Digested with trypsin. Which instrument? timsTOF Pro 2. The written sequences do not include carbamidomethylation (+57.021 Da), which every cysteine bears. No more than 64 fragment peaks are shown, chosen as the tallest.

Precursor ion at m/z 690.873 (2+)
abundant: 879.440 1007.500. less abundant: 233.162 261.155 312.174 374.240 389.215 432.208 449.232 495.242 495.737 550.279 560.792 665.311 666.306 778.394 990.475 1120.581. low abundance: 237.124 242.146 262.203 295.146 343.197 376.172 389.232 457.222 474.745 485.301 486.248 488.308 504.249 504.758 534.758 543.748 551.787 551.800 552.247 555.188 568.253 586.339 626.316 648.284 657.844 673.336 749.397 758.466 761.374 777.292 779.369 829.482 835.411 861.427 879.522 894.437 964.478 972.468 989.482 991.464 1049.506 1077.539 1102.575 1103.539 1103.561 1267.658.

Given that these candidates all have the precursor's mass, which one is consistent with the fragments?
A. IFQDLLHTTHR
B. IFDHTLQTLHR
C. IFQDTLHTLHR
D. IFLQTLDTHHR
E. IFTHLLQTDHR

The answer is IFLQTLDTHHR, option D. Match counts for b and y ions: 7 for A, 5 for B, 7 for C, 13 for D and 5 for E.

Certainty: very strong
Ions assigned: y7 879.440 | y8 1007.500 | y5 665.311 | y4 550.279 | y9 1120.581 | a2 233.162 | b2 261.155 | y6 778.394 | y2 312.174 | y8-NH3 990.475 | y9++ 560.792 | y8-H2O++ 495.242 | internal FLQ 389.215 | y3 449.232 | y8-NH3++ 495.737 | b3 374.240 | y3-NH3 432.208 | y10 1267.658 | y9-H2O++ 551.787 | internal LQT 343.197 | y9-H2O 1102.575 | y7-H2O 861.427 | y8++ 504.249 | y9-NH3 1103.561 | internal THH 376.172 | y8-H2O 989.482 | y2-NH3 295.146 | internal LQ 242.146 | y6-NH3 761.374 | y5-NH3 648.284